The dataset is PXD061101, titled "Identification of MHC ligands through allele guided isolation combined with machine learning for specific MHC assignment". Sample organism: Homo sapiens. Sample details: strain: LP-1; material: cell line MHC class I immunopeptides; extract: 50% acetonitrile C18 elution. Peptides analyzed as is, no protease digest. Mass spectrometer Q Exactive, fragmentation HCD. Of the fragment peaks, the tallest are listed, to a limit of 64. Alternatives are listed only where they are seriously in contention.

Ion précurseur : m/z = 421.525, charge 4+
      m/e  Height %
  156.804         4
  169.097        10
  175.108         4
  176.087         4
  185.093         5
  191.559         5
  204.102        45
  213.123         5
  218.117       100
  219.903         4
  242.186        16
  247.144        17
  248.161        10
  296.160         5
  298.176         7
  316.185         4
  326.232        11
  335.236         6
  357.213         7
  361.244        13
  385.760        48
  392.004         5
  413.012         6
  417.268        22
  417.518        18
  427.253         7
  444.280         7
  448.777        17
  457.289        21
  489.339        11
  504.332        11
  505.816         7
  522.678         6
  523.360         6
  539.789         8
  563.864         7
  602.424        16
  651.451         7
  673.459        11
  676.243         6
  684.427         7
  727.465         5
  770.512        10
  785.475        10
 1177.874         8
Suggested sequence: KTTLIKIDPALKIKT (0.99)
Modifications: none
Calculated monoisotopic mass: 1682.0706 Da
Explained intensity: 47%
Bonds covered: 9 of 14
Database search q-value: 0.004
Protein: Hepatocyte growth factor (HGF, P14210)
Position in protein: 47-61
Assignments:
213.123 → b2-NH3
248.161 → y2
298.176 → internal TTL-H2O
316.185 → internal TTL
357.213 → internal KID
361.244 → y3
385.760 → y7++
417.268 → prec-NH3++++
417.518 → prec-NH3++++ iso1
427.253 → b4-NH3
444.280 → b4
448.777 → b8-NH3++
457.289 → b8++
489.339 → y4
505.816 → b9++
523.360 → internal PALKI
563.864 → y10++
602.424 → y5
651.451 → internal PALKIK
673.459 → y6
727.465 → y13++
770.512 → y7